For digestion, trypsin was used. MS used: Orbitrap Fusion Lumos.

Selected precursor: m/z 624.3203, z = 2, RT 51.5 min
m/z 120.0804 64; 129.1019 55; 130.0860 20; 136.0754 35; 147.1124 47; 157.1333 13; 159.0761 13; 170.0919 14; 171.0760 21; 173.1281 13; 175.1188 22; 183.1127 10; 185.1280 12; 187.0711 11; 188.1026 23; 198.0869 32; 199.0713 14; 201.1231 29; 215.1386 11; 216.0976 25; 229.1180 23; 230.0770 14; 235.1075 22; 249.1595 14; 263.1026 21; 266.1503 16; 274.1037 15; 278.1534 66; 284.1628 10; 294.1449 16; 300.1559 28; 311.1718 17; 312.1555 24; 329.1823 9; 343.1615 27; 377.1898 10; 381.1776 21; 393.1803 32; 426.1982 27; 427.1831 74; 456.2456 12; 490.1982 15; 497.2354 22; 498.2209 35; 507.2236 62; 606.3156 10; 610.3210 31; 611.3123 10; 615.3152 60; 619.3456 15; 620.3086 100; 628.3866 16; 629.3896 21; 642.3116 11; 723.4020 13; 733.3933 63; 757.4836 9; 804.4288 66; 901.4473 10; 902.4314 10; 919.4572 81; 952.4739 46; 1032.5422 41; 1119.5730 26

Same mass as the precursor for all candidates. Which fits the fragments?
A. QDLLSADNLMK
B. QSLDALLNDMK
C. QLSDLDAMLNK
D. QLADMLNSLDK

Answer: B, QSLDALLNDMK.

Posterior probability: 0.99
Peaks accounted for: 129.1019 is y1-H2O | 130.0860 is y1-NH3 | 147.1124 is y1 | 157.1333 is AL-CO internal | 159.0761 is DA-CO internal | 173.1281 is SL-CO internal | 183.1127 is SL-H2O internal | 185.1280 is AL internal | 187.0711 is DA internal | 188.1026 is a2 | 198.0869 is b2-H2O | 199.0713 is b2-NH3 | 201.1231 is SL internal | 216.0976 is b2 | 229.1180 is LD internal | 230.0770 is ND internal | 278.1534 is y2 | 300.1559 is LDA internal | 311.1718 is b3-H2O | 312.1555 is b3-NH3 | 329.1823 is b3 | 343.1615 is LND internal | 393.1803 is y3 | 426.1982 is b4-H2O | 427.1831 is b4-NH3 | 456.2456 is LLND internal | 490.1982 is y4-NH3 | 497.2354 is b5-H2O | 498.2209 is b5-NH3 | 507.2236 is y4 | 610.3210 is b6-H2O | 615.3152 is prec-H2O^2 | 620.3086 is y5 | 723.4020 is b7-H2O | 733.3933 is y6 | 804.4288 is y7 | 901.4473 is y8-H2O | 902.4314 is y8-NH3 | 919.4572 is y8 | 952.4739 is b9-H2O | 1032.5422 is y9 | 1119.5730 is y10